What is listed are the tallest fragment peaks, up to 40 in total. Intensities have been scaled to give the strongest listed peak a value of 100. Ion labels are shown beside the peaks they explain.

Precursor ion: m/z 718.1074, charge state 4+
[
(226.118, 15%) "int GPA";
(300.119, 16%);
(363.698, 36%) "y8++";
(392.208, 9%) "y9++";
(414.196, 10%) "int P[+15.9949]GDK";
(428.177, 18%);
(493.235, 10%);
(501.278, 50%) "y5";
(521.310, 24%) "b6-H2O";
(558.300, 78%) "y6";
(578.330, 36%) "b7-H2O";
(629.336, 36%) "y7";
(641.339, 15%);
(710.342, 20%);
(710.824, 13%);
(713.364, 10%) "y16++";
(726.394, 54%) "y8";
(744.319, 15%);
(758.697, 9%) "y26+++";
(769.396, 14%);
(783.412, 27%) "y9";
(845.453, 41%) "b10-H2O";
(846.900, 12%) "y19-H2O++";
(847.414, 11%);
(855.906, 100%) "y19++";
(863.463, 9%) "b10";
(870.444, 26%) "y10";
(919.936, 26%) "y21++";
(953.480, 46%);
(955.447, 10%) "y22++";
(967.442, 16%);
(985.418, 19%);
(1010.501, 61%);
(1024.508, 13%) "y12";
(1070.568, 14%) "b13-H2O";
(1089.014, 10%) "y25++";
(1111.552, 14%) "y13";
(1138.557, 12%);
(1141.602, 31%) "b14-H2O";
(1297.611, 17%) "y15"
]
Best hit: GLTGPIGPP[+15.9949]GPAGAP[+15.9949]GDKGESGPSGPAGPTGAR 70%; or none of these 30%
Observed mass: 2868.400 Da

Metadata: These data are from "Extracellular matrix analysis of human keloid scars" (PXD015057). Taxonomy: Homo sapiens. Sample details: material: dermis (de-epithelialized skin); extract: 4 M guanidine hydrochloride (integral ECM fraction). enzyme=trypsin. Analysis was carried out on Q Exactive.